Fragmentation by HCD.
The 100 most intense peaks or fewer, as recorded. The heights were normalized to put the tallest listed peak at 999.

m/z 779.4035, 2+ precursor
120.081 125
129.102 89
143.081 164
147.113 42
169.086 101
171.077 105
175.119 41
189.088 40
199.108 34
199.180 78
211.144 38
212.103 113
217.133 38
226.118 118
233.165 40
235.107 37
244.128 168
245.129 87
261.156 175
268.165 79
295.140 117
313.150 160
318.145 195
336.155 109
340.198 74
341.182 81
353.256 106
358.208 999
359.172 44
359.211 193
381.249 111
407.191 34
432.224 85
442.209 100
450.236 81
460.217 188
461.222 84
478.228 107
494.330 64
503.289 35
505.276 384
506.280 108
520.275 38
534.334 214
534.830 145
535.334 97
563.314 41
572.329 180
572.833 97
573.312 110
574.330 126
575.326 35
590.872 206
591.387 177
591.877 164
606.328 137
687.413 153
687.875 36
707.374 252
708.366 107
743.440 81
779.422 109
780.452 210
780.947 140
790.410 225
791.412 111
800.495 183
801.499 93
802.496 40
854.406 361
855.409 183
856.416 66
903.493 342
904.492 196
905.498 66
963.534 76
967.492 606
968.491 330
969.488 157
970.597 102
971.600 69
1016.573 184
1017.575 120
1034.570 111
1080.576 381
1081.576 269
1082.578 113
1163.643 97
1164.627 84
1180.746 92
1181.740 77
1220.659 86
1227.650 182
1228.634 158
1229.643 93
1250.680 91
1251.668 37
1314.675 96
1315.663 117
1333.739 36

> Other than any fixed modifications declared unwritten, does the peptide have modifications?
Yes, the following: oxidation on M8.

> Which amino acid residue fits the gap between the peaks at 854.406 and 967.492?
The residue mass of leucine or isoleucine (L/I) is 113.084, which matches the gap of 113.086.

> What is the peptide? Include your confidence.
AATSFILM(ox)TTFPNK
Confidence: almost certain, 99%
Other contenders: none close

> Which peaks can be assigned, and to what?
147.113 = y1+ | 261.156 = y2+ | 358.208 = y3+ | 505.276 = y4+ | 606.328 = y5+ | 707.374 = y6+ | 854.406 = y7+ | 967.492 = y8+ | 1080.576 = y9+ | 1227.650 = y10+ | 1314.675 = y11+ | 708.366 = y12++ | 143.081 = b2+ | 244.128 = b3+ | 478.228 = b5+ | 129.102 = y1-H2O+ | 340.198 = y3-H2O+ | 341.182 = y3-NH3+ | 790.410 = y7-CH4SO+ | 903.493 = y8-CH4SO+ | 1016.573 = y9-CH4SO+ | 1163.643 = y10-CH4SO+ | 1250.680 = y11-CH4SO+ | 226.118 = b3-H2O+ | 313.150 = b4-H2O+ | 460.217 = b5-H2O+ | 450.236 = a5+ | 171.077 = int TS-H2O | 189.088 = int TS | 212.103 = int PN | 217.133 = int FP-CO | 235.107 = int SF | 245.129 = int FP | 318.145 = int TSF-H2O | 336.155 = int TSF | 359.172 = int FPN | 407.191 = int ATSF | 120.081 = imm(F) | 359.211 = y3+ isotope | 461.222 = b5-H2O+ isotope | 506.280 = y4+ isotope | 791.412 = y7-CH4SO+ isotope | 855.409 = y7+ isotope | 856.416 = y7+ 2nd isotope | 904.492 = y8-CH4SO+ isotope | 905.498 = y8-CH4SO+ 2nd isotope | 968.491 = y8+ isotope | 969.488 = y8+ 2nd isotope | 1017.575 = y9-CH4SO+ isotope | 1081.576 = y9+ isotope | 1082.578 = y9+ 2nd isotope